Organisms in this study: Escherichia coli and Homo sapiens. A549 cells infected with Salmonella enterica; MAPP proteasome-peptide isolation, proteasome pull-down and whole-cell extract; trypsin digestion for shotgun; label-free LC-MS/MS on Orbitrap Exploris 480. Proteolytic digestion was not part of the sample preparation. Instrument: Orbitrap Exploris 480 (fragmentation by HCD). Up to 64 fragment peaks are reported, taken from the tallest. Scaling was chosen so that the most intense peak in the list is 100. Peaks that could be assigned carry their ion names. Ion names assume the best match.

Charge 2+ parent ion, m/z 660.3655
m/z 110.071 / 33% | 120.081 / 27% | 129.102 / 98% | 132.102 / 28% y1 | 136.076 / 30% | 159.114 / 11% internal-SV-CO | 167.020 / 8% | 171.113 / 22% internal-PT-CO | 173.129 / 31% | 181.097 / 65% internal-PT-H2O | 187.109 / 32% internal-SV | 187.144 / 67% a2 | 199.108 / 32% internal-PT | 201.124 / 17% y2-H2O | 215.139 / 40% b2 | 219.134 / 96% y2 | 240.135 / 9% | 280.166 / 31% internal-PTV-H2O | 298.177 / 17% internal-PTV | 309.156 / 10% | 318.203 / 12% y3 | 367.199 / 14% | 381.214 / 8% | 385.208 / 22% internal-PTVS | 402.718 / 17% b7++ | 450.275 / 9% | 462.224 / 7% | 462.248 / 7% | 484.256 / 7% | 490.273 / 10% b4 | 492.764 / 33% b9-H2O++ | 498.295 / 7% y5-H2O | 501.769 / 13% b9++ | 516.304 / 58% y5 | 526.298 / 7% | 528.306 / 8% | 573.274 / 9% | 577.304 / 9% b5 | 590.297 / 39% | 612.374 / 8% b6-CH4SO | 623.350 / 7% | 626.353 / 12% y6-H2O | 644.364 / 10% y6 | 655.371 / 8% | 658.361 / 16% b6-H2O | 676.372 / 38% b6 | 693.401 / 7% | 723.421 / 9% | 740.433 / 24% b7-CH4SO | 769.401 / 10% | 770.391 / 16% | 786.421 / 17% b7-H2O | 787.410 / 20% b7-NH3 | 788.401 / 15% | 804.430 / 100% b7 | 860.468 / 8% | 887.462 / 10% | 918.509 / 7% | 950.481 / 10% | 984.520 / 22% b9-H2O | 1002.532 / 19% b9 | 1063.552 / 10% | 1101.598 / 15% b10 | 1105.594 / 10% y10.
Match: TLKM(+15.99)SVQPTVSL
Certainty: 99%
Precursor error: -0.1 ppm
Matched intensity: 66%
Protein match: Nucleophosmin (NPM1, P06748)
Protein positions: 78-89
Species: Homo sapiens
Neutral mass: 1318.716 Da